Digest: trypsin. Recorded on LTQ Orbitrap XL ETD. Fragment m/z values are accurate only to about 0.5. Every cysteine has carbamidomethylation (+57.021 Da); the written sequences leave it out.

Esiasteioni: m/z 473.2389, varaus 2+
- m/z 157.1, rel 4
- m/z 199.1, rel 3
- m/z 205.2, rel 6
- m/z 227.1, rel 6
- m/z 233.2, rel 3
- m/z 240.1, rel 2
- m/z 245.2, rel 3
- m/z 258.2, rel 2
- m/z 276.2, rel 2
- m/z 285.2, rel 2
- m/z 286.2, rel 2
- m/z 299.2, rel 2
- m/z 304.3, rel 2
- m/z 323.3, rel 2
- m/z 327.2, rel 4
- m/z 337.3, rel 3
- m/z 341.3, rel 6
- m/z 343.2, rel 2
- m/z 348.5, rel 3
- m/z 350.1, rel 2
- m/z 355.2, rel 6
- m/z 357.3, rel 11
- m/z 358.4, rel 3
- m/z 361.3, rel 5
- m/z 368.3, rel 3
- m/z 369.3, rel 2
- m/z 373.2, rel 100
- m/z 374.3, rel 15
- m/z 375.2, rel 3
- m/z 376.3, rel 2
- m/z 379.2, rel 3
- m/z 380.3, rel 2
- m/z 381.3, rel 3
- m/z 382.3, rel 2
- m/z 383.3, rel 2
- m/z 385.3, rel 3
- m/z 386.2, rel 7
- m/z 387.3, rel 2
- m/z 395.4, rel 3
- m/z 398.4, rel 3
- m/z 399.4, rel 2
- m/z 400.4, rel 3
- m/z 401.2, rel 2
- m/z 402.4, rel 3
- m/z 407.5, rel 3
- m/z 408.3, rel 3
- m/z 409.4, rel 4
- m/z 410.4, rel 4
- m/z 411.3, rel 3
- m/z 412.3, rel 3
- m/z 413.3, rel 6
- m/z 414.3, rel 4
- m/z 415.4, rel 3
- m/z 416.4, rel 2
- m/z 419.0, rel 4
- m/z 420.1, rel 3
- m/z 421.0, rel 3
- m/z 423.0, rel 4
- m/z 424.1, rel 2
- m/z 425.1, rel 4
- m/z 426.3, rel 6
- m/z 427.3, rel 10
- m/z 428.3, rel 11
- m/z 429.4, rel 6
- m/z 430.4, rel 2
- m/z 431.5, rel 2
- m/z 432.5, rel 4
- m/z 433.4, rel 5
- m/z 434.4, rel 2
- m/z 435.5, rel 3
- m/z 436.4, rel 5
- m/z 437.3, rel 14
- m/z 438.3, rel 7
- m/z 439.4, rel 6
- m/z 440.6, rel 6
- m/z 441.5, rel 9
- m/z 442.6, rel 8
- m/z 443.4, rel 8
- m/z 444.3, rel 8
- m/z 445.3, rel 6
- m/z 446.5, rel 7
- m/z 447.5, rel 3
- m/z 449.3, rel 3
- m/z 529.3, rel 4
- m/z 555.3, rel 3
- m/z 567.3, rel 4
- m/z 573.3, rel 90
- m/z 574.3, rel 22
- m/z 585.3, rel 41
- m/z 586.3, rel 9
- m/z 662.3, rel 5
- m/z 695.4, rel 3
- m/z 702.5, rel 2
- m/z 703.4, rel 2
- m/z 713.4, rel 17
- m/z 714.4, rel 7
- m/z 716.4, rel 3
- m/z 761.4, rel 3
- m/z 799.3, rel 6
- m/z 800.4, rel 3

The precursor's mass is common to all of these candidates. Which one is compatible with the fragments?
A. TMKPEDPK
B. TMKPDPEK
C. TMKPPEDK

Candidate B: TMKPDPEK. Compare the matched b and y ions: 9 for A, 11 for B and 9 for C.

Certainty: 99%
Matched peaks: a2 = 205.2 | b2 = 233.2 | y2-H2O = 258.2 | y2 = 276.2 | b3-H2O = 343.2 | y3-H2O = 355.2 | y6++ = 357.3 | b3 = 361.3 | y3 = 373.2 | y3 isotope = 374.3 | b5-H2O = 555.3 | y5-H2O = 567.3 | b5 = 573.3 | b5 isotope = 574.3 | y5 = 585.3 | y5 isotope = 586.3 | y6-H2O = 695.4 | y6 = 713.4 | y6 isotope = 714.4 | b7 = 799.3 | b7 isotope = 800.4